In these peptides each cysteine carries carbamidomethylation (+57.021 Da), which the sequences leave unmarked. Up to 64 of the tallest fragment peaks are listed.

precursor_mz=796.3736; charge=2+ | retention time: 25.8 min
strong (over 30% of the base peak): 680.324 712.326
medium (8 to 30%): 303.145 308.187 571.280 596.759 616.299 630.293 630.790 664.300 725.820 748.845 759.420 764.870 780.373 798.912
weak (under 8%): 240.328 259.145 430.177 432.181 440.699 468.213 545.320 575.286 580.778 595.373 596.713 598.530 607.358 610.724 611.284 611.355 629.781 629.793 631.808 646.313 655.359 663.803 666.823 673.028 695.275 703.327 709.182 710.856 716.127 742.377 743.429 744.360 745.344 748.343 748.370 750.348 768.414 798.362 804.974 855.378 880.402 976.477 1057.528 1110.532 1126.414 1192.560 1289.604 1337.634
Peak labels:
432.18 y3
580.78 b11++
616.30 y5
663.80 y11++
680.32 y12-CH4SO++
703.33 y12-H2O++
712.33 y12++
742.38 b7
1289.60 b12
Best match: PAPPLHESM(+15.99)ALEHF
Match probability: 85%
Mods: oxidation on M9; Error: -10.9 ppm; Matched intensity: 31%; Measured neutral mass: 1590.733 Da; Specificity: one end was not made by the enzyme; Residues whose order the peaks leave open: P1-A2, P4-E7, S8-M9, A10-L11, H13-F14

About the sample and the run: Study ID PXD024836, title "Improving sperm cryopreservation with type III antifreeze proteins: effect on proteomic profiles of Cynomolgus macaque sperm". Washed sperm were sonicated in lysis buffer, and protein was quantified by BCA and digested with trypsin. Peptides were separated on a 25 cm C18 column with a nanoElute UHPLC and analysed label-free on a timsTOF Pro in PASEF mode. Conditions of this sample: organism: Macaca fascicularis; material: sperm. Protease: trypsin. The peptides were measured on timsTOF Pro.